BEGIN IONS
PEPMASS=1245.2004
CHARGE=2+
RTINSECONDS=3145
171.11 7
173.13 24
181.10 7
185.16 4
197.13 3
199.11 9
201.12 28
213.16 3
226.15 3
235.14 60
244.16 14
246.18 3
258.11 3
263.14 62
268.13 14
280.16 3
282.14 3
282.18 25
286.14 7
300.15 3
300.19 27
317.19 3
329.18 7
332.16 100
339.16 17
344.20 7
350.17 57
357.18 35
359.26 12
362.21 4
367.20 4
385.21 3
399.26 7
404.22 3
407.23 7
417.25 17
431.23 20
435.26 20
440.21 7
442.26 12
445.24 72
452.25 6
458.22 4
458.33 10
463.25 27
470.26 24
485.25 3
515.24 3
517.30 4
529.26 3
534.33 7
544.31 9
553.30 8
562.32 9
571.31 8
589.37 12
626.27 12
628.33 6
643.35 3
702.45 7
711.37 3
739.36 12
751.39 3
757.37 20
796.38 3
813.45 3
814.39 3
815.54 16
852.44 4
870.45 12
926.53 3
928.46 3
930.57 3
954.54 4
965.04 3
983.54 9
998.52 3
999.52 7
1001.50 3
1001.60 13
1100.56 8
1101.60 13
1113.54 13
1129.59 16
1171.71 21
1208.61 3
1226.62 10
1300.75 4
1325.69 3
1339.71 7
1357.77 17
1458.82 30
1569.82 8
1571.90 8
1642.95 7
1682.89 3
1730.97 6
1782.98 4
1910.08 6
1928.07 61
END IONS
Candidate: YVSIVPTSAITGEGIADLIMVLVK [near certain, 99%]
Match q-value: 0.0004
Precursor neutral mass: 2488.386 Da
Peaks accounted for: 171.11 internal GI | 173.13 internal SI-CO | 181.10 internal PT-H2O | 185.16 internal IV-CO | 197.13 internal VP | 199.11 internal PT | 201.12 internal SI | 213.16 internal IV | 235.14 a2 | 246.18 y2 | 263.14 b2 | 268.13 internal PTS-H2O | 282.14 internal EGI-H2O | 282.18 internal VSI-H2O | 286.14 internal PTS | 300.15 internal EGI | 300.19 internal VSI | 332.16 b3-H2O | 344.20 internal IMV | 350.17 b3 | 357.18 internal PTSA | 359.26 y3 | 385.21 internal VPTS | 399.26 internal VSIV | 435.26 a4 | 445.24 b4-H2O | 458.33 y4 | 463.25 b4 | 470.26 internal PTSAI | 534.33 a5 | 544.31 b5-H2O | 562.32 b5 | 571.31 internal PTSAIT | 589.37 y5 | 702.45 y6 | 815.54 y7 | 930.57 y8 | 1001.60 y9 | 1171.71 y11 | 1300.75 y12 | 1357.77 y13 | 1458.82 y14 | 1571.90 y15 | 1642.95 y16 | 1910.08 y19-H2O | 1928.07 y19

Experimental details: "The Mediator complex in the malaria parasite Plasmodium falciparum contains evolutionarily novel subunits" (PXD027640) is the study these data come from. Sampled organism(s): Plasmodium falciparum 3D7. Co-immunoprecipitation of HA-tagged PfMed31 from P. falciparum 3D7 parasites; bound proteins analysed by LC-MS/MS on a Q Exactive. Sample details: strain: 3D7; genotype: PfMed31 HA-tagged; treatment: bait: PfMed31-HA. Proteolysis: trypsin. Data were collected on Q Exactive.